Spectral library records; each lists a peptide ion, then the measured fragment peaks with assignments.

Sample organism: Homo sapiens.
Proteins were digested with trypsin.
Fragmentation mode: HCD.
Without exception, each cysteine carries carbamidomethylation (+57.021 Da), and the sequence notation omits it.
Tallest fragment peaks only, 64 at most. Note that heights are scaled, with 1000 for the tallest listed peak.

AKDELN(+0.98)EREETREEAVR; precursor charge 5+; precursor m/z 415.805
129.07 : 21
129.10 : 170
158.09 : 53 y1-NH3+
175.12 : 186 y1+
200.14 : 63 b2+
217.08 : 58 internal DE-CO
226.12 : 48
242.64 : 43
245.08 : 53 internal DE
247.14 : 61
251.18 : 97
254.11 : 34
256.15 : 135
256.64 : 58
265.15 : 177
274.19 : 51 y2+
297.16 : 58 b3-H2O+
315.17 : 63 b3+
345.22 : 111 y3+
383.16 : 30
383.23 : 51
387.20 : 39 internal ETR
401.16 : 112
408.72 : 33
419.88 : 44
425.55 : 179 y10+++
426.20 : 83 b4-H2O+
430.73 : 716 y7++
444.21 : 167 b4+
462.56 : 216
468.57 : 841 y11+++
474.27 : 52 y4+
491.57 : 92 b12+++
495.25 : 66 y8++
495.56 : 45
497.49 : 32
497.74 : 35
500.90 : 114
501.24 : 143
506.58 : 69
506.91 : 959 y12+++
507.24 : 1000 y12+++ iso1
510.24 : 63
516.24 : 66 internal REET
530.22 : 35
544.23 : 118 internal EREE
544.61 : 71 y13+++
544.94 : 88 y13+++ iso1
545.27 : 36
550.77 : 32 y9-H2O++
551.27 : 38 y9-H2O++ iso1
559.78 : 86 y9++
581.95 : 40
587.61 : 31 y14+++
587.75 : 43
601.29 : 51
603.31 : 75 y5+
615.29 : 44
623.27 : 54
626.29 : 44
631.27 : 37
659.26 : 129
672.81 : 56
686.34 : 42
ID confidence: 0.98

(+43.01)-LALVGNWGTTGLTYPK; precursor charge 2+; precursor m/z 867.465
147.11 : 100 y1+
157.10 : 305 b1+
173.13 : 78
185.13 : 82 internal AL
185.16 : 71
201.12 : 88
228.13 : 1000 b2+
242.15 : 87
244.16 : 342 y2+
313.22 : 158 a3+
319.17 : 95
341.22 : 797 b3+
357.25 : 86
390.21 : 234
407.23 : 143 y3+
440.28 : 172 b4+
508.27 : 91 y4+
553.27 : 646
561.01 : 105
666.35 : 286
678.38 : 105 y6+
703.37 : 100
753.39 : 766
779.43 : 93
802.44 : 82
826.42 : 154
831.44 : 151
831.78 : 93
839.43 : 123
839.90 : 79
880.47 : 99 y8+
881.44 : 72
888.93 : 119
889.43 : 146
902.93 : 122
903.43 : 151
925.49 : 100
929.44 : 94
930.48 : 98
937.50 : 435 y9+
938.48 : 294 b9-NH3+
938.94 : 176
939.47 : 114
952.52 : 79
965.54 : 139
987.48 : 90
994.98 : 156
996.50 : 102
1023.57 : 99
1024.56 : 76
1036.59 : 120
1050.56 : 108
1059.03 : 112
1059.51 : 149
1094.53 : 132
1123.58 : 190 y10+
1144.59 : 78
1164.63 : 90
1210.60 : 71
1237.61 : 132 y11+
1276.63 : 85 y12-H2O+
1277.62 : 107 y12-H2O+ iso1
1294.64 : 703 y12+
1393.71 : 199 y13+
ID confidence: 0.99

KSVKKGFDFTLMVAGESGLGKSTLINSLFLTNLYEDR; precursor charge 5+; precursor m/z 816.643
120.08 : 523 Imm-F
129.10 : 206
175.12 : 209 y1+
184.07 : 110 internal NS-H2O
202.08 : 126 internal NS
215.14 : 55 internal TL
228.14 : 163 internal IN
233.17 : 113
290.15 : 223 y2+
297.16 : 135
419.19 : 253 y3+
445.76 : 106 b8++
569.82 : 130 b10++
582.26 : 762 y4+
626.36 : 361 b11++
691.88 : 441 b12++
695.33 : 278 y5+
695.63 : 206
695.88 : 290
696.36 : 150
699.89 : 128
700.14 : 136
700.38 : 261
700.63 : 138
741.42 : 674 b13++
776.94 : 523 b14++
777.44 : 562 b14++ iso1
778.43 : 219
784.43 : 153
790.43 : 105 b23+++
805.45 : 98 b15++
805.95 : 145 b15++ iso1
809.38 : 541 y6+
818.45 : 98
822.13 : 88
822.45 : 221
828.12 : 251 b24+++
865.82 : 122 b25+++
866.15 : 342 b25+++ iso1
869.97 : 250 b16++
870.46 : 215
893.42 : 158
904.17 : 92
910.43 : 1000 y7+
913.48 : 182 b17++
921.17 : 95
926.84 : 180
927.17 : 360
932.84 : 273 b27+++
942.01 : 211
950.49 : 85
964.87 : 119
965.22 : 103
998.53 : 193 b19++
1006.50 : 105 y8-NH3+
1023.52 : 571 y8+
1111.05 : 135
1153.57 : 155 y9-NH3+
1170.58 : 754 y9+
1176.13 : 105 b23-H2O++
1185.64 : 127
1241.68 : 232 b24++
1298.22 : 107 b25++
1298.72 : 227 b25++ iso1
ID confidence: 0.99

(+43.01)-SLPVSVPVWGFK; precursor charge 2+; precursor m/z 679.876
143.12 : 73
147.11 : 81 y1+
163.09 : 65
169.13 : 474 internal PV-CO
173.13 : 68
175.12 : 77
183.15 : 57 internal LP-CO
197.13 : 332 internal PV
201.12 : 77
211.14 : 67 internal LP
214.12 : 86
217.13 : 54
226.12 : 186 b2-H2O+
228.13 : 92
229.12 : 76
242.15 : 88
243.11 : 52
244.13 : 64 b2+
245.13 : 142
246.13 : 53
254.15 : 60
256.16 : 56
266.15 : 174 internal PVS-H2O
283.14 : 85
284.16 : 177 internal PVS
313.19 : 64 a3+
341.18 : 97 b3+
351.11 : 102
351.20 : 129 y3+
365.22 : 91
373.19 : 65
383.23 : 58 internal PVSV
396.22 : 74
435.22 : 61
438.14 : 57
440.23 : 61 internal PVWG
464.19 : 67
537.28 : 249 y4+
538.29 : 90
549.30 : 55 y10-H2O++
556.31 : 65
558.32 : 218 y10++
561.55 : 75
605.33 : 76
608.32 : 61
649.37 : 98
689.34 : 57
704.39 : 107
733.40 : 1000 y6+
784.36 : 214
796.44 : 59
803.46 : 63
827.35 : 102
831.45 : 57
832.47 : 121 y7+
897.45 : 188
904.51 : 86
914.48 : 122
919.50 : 800 y8+
940.44 : 76
975.54 : 83
1010.53 : 88
1018.57 : 259 y9+
1115.62 : 374 y10+
ID confidence: 0.99

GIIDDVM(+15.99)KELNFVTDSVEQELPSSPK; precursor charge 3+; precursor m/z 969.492
120.08 : 73 Imm-F
129.10 : 27 y1-H2O+
135.03 : 21
143.12 : 59 a2+
155.05 : 26
171.11 : 28 b2+
176.99 : 26
233.27 : 28
244.17 : 281 y2+
258.11 : 29 internal EQ
331.20 : 80 y3+
402.21 : 36
407.48 : 45
515.29 : 1000 y5+
565.80 : 45 b10++
618.32 : 42
622.82 : 140 b11++
628.37 : 262 y6+
696.36 : 256 b12++
757.42 : 82 y7+
868.44 : 54 y8-NH3+
885.48 : 82 y8+
897.95 : 58
961.47 : 47
1014.51 : 469 y9+
1017.50 : 77 b9+
1042.12 : 49
1113.58 : 79 y10+
1114.61 : 71
1130.58 : 192 b10+
1200.62 : 168 y11+
1244.63 : 161 b11+
1315.65 : 58 y12+
1416.70 : 227 y13+
2830.13 : 56
ID confidence: 0.99

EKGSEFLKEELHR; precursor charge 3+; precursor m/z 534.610
110.07 : 53 Imm-H
120.08 : 100 Imm-F
127.05 : 39 internal GS-H2O
129.10 : 1000
139.09 : 29
145.06 : 34 internal GS
158.09 : 28 y1-NH3+
175.12 : 360 y1+
195.11 : 71
222.12 : 199
223.11 : 48
233.16 : 42
240.13 : 244 b2-H2O+
242.18 : 45 internal LK
252.15 : 32
256.09 : 99 internal GSE-H2O
258.14 : 24 b2+
274.10 : 65 internal GSE
277.12 : 48 internal EF
279.14 : 33
297.15 : 40 b3-H2O+
312.18 : 133 y2+
333.17 : 41 y5-H2O++
351.16 : 28
353.22 : 33
364.15 : 37 internal SEF
376.15 : 25
384.19 : 27 b4-H2O+
387.20 : 33
393.18 : 40
397.71 : 34 y6-NH3++
403.16 : 38
406.22 : 91 y6++
421.17 : 71 internal GSEF
425.26 : 247 y3+
462.76 : 51 y7++
477.21 : 34
489.23 : 29
495.22 : 29
498.23 : 26
500.28 : 27
506.26 : 33
513.23 : 42 b5-H2O+
516.24 : 47
528.61 : 77 prec-H2O+++
536.30 : 105 y8++
554.30 : 324 y4+
591.81 : 26 y9-H2O++
632.30 : 27
637.33 : 26
642.28 : 30
644.34 : 41 y10++
660.30 : 46 b6-H2O+
663.84 : 52 y11-H2O++
665.33 : 99 y5-H2O+
666.33 : 45
672.85 : 254 y11++
683.34 : 659 y5+
745.39 : 26
773.38 : 51 b7-H2O+
791.39 : 27 b7+
811.44 : 363 y6+
924.52 : 125 y7+
1071.59 : 38 y8+
ID confidence: 0.99